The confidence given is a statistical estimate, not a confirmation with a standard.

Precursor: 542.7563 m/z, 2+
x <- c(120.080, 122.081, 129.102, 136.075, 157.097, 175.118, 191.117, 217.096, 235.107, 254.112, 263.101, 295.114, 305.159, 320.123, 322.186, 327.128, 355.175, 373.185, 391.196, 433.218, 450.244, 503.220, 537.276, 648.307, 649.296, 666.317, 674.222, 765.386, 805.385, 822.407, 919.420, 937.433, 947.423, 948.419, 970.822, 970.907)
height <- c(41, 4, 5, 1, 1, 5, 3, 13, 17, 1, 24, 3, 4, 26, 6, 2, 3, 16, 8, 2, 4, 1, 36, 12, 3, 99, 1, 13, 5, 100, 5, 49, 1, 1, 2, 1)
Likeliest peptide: FDGVESQFR - 0.99
Modified residues: none
Chemical formula: C48H69N13O16
Error: -0.4 ppm
Share of listed intensity explained: 88%
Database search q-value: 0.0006
Protein: glutamate--tRNA ligase (SS50377_11077, V6LYG6)
Residues: 267-275
Organism: Spironucleus salmonicida
Measured neutral mass: 1083.498 Da
Annotation: 175.118 [y(1)], 322.186 [y(2)], 450.244 [y(3)], 537.276 [y(4)], 666.317 [y(5)], 765.386 [y(6)], 822.407 [y(7)], 937.433 [y(8)], 263.101 [b(2)], 320.123 [b(3)], 305.159 [y(2)-NH3], 433.218 [y(3)-NH3], 648.307 [y(5)-H2O], 649.296 [y(5)-NH3], 805.385 [y(7)-NH3], 919.420 [y(8)-H2O], 235.107 [a(2)], 129.102 [internal GV-CO], 157.097 [internal GV], 120.080 [imm(F)]

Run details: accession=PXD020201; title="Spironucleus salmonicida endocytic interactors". This sample is of Spironucleus salmonicida origin. The sample: extract: native anti-HA co-immunoprecipitation eluate. Peptides were generated by digestion with trypsin. MS used: Orbitrap Fusion Lumos.